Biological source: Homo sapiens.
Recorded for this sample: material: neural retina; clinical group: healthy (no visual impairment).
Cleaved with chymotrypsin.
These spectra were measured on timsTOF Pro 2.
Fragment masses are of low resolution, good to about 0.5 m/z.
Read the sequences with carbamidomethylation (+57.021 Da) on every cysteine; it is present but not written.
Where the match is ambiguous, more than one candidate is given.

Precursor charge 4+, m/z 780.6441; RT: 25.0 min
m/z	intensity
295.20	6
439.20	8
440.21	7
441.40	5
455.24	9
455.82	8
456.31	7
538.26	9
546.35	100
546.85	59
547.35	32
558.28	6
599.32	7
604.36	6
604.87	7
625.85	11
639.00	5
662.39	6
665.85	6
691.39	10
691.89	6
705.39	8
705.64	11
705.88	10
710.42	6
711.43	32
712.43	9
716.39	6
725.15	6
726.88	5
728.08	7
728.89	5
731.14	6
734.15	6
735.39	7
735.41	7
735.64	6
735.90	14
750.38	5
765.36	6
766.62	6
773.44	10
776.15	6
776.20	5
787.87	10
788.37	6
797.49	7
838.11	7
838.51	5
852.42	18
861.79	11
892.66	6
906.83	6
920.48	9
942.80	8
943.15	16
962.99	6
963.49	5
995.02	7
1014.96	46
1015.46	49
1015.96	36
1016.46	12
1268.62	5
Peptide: DWHVANTDKKSYEPLEDPGVKSVTKIY (99%)
Modifications: none | Elemental formula: C141H215N35O45 | Error: -4.4 ppm | Bond coverage: 9 of 26 | Source protein: Transaldolase (TALDO1, P37837) | Position in protein: 195-221 | Organism: Homo sapiens | Neutral mass: 3118.547 Da | Residues the ladder does not order: D1-H3, A5-K10, S11-E13, L15-D17, P18-V20, S22-K25, I26-Y27
Annotated peaks: {"y2": 295.20, "b3": 439.20, "b4": 538.26, "y10²⁺": 546.35, "b6-H2O": 705.39, "y6": 710.42, "y13²⁺": 725.15, "y14²⁺": 773.44, "b13²⁺": 787.87, "y7": 838.51, "y23³⁺": 861.79, "y8-NH3": 920.48, "b25³⁺": 942.80, "y17²⁺": 962.99, "b17²⁺": 1015.46}